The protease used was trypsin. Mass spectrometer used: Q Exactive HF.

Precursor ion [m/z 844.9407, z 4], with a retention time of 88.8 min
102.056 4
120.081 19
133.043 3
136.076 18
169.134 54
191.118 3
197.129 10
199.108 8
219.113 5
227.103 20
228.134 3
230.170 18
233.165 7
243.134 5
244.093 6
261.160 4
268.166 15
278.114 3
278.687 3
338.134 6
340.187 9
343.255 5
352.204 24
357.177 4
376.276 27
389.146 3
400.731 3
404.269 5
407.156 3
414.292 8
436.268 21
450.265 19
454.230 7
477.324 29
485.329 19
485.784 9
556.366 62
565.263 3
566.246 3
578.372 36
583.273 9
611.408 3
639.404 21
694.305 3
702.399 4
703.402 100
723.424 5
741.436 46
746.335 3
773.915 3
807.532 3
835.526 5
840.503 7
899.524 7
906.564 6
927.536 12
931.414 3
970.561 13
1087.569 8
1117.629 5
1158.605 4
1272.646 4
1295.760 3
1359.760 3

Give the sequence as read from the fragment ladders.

Precursor m/z = 844.9407, charge = 4+, neutral mass = 3375.734 Da.

Series: y; read from: C-terminus; start: water plus a proton (19.018):
y1 376.276: +357.258 = K(+229.16)
y2 477.324: +101.048 = T
y3 578.372: +101.048 = T
y4 741.436: +163.064 = Y
y5 840.503: +99.067 = V
y6 927.536: +87.033 = S
y7 1087.569: +160.033 = C(+57.02)
y8 1158.605: +71.036 = A
y9 1272.646: +114.041 = N
Step from the final y ion to the whole peptide (MH+): 2104.09 = residues left unassigned

b series, reading in from the N-terminus, initial value a proton (1.007):
b1 343.255: +342.248 = L/I with the terminal +229.16
b2 414.292: +71.037 = A
b3 485.329: +71.037 = A
b4 556.366: +71.037 = A
b5 703.402: +147.036 = M(+15.99)
b7 899.524: +196.122 = possibly P + V (order not shown)
b8 970.561: +71.037 = A
b9 1117.629: +147.068 = F
b11 1359.760: +242.131 = possibly E + L/I (order not shown)

Joining the ladders at b 1359.760 and y 1272.646: 745.34 = residues left unassigned

Putting the steps together: [TMT6plex]-LAAAM[Oxidation][196.122]AF[242.131][745.34]NAC[Carbamidomethyl]SVYTTK[TMT6plex]. This is not a full sequence. Each L may be isoleucine.

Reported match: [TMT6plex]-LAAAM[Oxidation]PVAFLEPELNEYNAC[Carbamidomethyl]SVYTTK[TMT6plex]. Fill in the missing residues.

PV weighs 196.121, for the gap of 196.122.
LE weighs 242.127, for the gap of 242.131.
PELNEY weighs 745.328, for the gap of 745.34.
The whole peptide comes to 3375.714 Da, against 3375.734 measured.

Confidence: 0.99
Identified fragments:
376.28: y1 +K[TMT6plex]
477.32: y2 +T
578.37: y3 +T
741.44: y4 +Y
840.50: y5 +V
927.54: y6 +S
1087.57: y7 +C[Carbamidomethyl]
1158.61: y8 +A
1272.65: y9 +N
343.26: b1 +[TMT6plex]-L
414.29: b2 +A
485.33: b3 +A
556.37: b4 +A
703.40: b5 +M[Oxidation]
899.52: b7 +PV
970.56: b8 +A
1117.63: b9 +F
1359.76: b11 +LE
723.42: y4-H2O
639.40: b5-CH4SO
835.53: b7-CH4SO
906.56: b8-CH4SO
1295.76: b11-CH4SO
169.13: int PV-CO
191.12: int AF-CO
197.13: int PV
199.11: int EP-CO
219.11: int AF
227.10: int EP
228.13: int LN
233.17: int FL-CO
243.13: int LE
244.09: int NE
261.16: int FL
268.17: int PVA
278.11: int YN
340.19: int LEP
357.18: int ELN
389.15: int NEY-H2O
407.16: int NEY
454.23: int PELN
583.27: int PELNE
746.34: int PELNEY
102.06: immonium E
120.08: immonium F
133.04: immonium C(cam)
136.08: immonium Y
230.17: tag ion